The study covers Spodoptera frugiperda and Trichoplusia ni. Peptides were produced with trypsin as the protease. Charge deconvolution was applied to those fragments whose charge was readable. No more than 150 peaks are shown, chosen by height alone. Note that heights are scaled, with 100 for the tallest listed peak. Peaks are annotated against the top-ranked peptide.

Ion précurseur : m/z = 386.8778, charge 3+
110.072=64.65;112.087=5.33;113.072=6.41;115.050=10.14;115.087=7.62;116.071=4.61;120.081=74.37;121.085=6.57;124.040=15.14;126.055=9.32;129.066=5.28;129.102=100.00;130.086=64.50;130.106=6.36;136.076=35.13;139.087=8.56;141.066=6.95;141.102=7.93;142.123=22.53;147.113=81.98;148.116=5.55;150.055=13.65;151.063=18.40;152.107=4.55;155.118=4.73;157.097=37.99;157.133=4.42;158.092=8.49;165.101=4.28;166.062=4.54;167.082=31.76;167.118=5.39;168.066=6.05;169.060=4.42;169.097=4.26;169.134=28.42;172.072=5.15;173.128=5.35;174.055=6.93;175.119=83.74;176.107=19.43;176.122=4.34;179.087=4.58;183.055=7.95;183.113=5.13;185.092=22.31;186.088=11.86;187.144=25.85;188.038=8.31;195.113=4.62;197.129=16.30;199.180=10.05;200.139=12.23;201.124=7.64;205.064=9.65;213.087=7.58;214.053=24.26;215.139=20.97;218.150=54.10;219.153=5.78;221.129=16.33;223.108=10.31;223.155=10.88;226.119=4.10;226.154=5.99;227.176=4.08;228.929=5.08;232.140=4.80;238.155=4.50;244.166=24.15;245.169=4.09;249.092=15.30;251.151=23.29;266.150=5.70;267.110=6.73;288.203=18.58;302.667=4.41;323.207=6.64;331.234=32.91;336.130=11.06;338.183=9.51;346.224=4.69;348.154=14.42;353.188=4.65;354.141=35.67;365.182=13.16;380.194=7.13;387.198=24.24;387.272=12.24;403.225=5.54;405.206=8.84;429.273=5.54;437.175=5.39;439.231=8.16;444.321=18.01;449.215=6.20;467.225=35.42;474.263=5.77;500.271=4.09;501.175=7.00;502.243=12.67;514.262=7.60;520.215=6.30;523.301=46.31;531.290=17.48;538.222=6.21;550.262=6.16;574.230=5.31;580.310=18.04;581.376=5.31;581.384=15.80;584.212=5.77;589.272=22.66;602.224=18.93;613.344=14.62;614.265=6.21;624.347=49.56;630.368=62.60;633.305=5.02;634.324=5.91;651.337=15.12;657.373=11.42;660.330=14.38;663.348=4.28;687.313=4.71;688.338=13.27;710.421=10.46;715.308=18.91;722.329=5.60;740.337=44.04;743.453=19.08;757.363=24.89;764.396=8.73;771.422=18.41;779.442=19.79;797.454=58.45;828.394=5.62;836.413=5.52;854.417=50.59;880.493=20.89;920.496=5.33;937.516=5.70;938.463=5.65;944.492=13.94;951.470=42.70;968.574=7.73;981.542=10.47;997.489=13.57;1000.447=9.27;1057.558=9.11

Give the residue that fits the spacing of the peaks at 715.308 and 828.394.
Delta = 113.086; match: leucine or isoleucine (L/I) (residue mass 113.084).

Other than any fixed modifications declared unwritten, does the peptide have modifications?
Yes. To be listed: oxidation on M3.

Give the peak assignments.
y1 = 147.113; y2 = 218.150; y3 = 331.234; y4 = 444.321; y5 = 581.384; y6 = 710.421; y7 = 797.454; y8 = 944.492; b2 = 215.139; b6 = 715.308; b7 = 828.394; y1-H2O = 129.102; y1-NH3 = 130.086; y2-H2O = 200.139; y2-NH3 = 201.124; y7-H2O = 779.442; y8-CH4SO = 880.493; y9-CH4SO = 981.542; y9-H2O 2+ = 514.262; b2-H2O = 197.129; b7-CH4SO = 764.396; a2 = 187.144; a6 = 687.313; int. SEH-H2O = 336.130; int. SEH = 354.141; int. EHI = 380.194; int. SEHI = 467.225; int. M[Oxidation]SEH = 501.175; Imm-H = 110.072; y1-H2O 13C = 130.106; y1 13C = 148.116; y2 13C = 219.153

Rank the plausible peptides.
ITM[Oxidation]SEHILAK - 0.99

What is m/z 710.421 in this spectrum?
The ion at m/z 710.421 is y6, corresponding to the last 6 residues (EHILAK), charge 1+.

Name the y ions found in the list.
y1, y2, y3, y4, y5, y6, y7 and y8.

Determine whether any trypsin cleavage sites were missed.
No, none.

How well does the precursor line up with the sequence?
Since the calculated m/z is 386.8778, the error works out to +0.1 ppm.